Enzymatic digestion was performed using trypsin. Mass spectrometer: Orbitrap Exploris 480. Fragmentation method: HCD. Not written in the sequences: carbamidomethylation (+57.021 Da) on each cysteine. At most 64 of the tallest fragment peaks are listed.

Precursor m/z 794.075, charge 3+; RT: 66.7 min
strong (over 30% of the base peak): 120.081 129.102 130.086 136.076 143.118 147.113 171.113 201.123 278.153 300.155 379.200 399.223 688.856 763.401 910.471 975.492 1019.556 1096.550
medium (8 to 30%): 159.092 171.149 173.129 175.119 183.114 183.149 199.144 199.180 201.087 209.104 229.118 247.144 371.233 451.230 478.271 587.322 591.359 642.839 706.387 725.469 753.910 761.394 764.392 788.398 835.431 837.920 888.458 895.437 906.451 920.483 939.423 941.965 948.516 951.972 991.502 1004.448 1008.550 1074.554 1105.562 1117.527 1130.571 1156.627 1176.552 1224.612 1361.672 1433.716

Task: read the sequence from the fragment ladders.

From precursor m/z 794.075 and charge 3+, the neutral mass comes to 2379.203 Da.

y series (read from the C-terminus; start 19.018, water plus a proton):
y1 147.113: +128.095 = K
y2 278.153: +131.040 = M
y3 379.200: +101.047 = T
y4 478.271: +99.071 = V
y5 591.359: +113.088 = L/I
y7 763.401: +172.042 = tentatively D + G, order unknown
y8 910.471: +147.070 = F
y9 1096.550: +186.079 = W
y10 1224.612: +128.062 = Q
y11 1361.672: +137.060 = H
MH+ minus the last y ion: 1018.54 = a stretch of undetermined residues

In the b series, reading runs from the N-terminus and begins at a proton (1.007):
b2 171.113: +170.106 = tentatively A + V, or G + L/I, order unknown
b3 300.155: +129.042 = E
b4 399.223: +99.068 = V
b ion 706.387: +307.164 = a stretch of undetermined residues
b ion 835.431: +129.044 = E
b ion 948.516: +113.085 = L/I
b ion 1019.556: +71.040 = A

The steps fix <170.106>EV<307.164>ELAHQWF<172.042>LVTMK, where a mass stands for residues that they leave open. Read L as L or I.

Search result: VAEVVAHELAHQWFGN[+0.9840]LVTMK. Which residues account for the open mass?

170.106: VA, 170.106 by calculation
307.164: VAH, 307.164 by calculation
172.042: GN[+0.9840], 172.048 by calculation
Its calculated mass is 2379.205 Da, and the precursor gives 2379.203.

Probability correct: 0.95
Matched peaks: 120.081 is Imm-F, 129.102 is y1-H2O+, 130.086 is y1-NH3+, 143.118 is a2+, 147.113 is y1+, 159.092 is Imm-W, 171.113 is b2+, 171.149 is internal-VV-CO, 173.129 is internal-VT-CO, 183.114 is internal-VT-H2O, 199.144 is internal-VV, 201.087 is internal-AE, 201.123 is internal-VT, 209.104 is internal-AH, 229.118 is internal-EV, 278.153 is y2+, 300.155 is b3+, 379.200 is y3+, 399.223 is b4+, 451.230 is internal-AHEL, 478.271 is y4+, 591.359 is y5+, 642.839 is b12++, 706.387 is b7+, 763.401 is y7+, 764.392 is y13-H2O++, 788.398 is precursor-NH3+++, 835.431 is b8+, 837.920 is b15++, 895.437 is b16++, 906.451 is y15++, 910.471 is y8+, 941.965 is y16++, 948.516 is b9+, 951.972 is b17++, 991.502 is y17++, 1019.556 is b10+, 1096.550 is y9+, 1105.562 is y19++, 1224.612 is y10+, 1361.672 is y11+